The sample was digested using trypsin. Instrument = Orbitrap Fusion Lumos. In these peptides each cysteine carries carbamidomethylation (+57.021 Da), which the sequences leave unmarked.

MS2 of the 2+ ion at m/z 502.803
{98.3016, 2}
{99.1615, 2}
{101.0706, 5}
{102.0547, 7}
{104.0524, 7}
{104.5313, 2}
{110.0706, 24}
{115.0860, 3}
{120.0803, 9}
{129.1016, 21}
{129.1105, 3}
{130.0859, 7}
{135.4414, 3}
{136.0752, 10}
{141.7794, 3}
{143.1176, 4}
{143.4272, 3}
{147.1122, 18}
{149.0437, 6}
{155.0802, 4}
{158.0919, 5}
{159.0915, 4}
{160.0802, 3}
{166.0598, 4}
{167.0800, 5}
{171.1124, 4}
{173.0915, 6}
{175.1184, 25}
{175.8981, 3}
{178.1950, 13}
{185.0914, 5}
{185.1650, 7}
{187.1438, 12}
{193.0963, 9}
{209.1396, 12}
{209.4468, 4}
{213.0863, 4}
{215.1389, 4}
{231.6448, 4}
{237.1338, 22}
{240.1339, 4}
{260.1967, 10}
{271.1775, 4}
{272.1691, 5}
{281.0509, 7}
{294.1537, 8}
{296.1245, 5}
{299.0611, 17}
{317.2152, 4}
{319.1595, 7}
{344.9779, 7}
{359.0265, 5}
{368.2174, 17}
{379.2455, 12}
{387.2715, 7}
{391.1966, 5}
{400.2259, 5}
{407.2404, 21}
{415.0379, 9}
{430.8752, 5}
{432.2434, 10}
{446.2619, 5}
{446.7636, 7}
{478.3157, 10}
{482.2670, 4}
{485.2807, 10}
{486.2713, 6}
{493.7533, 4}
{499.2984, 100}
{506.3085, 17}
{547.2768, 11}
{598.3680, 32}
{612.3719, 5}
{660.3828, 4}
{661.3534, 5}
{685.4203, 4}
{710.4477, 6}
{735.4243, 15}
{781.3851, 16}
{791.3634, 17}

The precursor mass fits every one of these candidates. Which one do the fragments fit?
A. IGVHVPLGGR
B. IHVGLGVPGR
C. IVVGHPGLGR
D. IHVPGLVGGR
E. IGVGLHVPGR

Option A.

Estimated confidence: 99%
Matched peaks:
mz,ion
175.1184,y1
499.2984,y5
598.3680,y6
735.4243,y7
368.2174,y7 2+
446.2619,y9 2+
171.1124,b2
407.2404,b4
506.3085,b5
158.0919,y1-NH3
482.2670,y5-NH3
143.1176,a2
379.2455,a4
478.3157,a5
294.1537,internal GVH
110.0706,imm(H)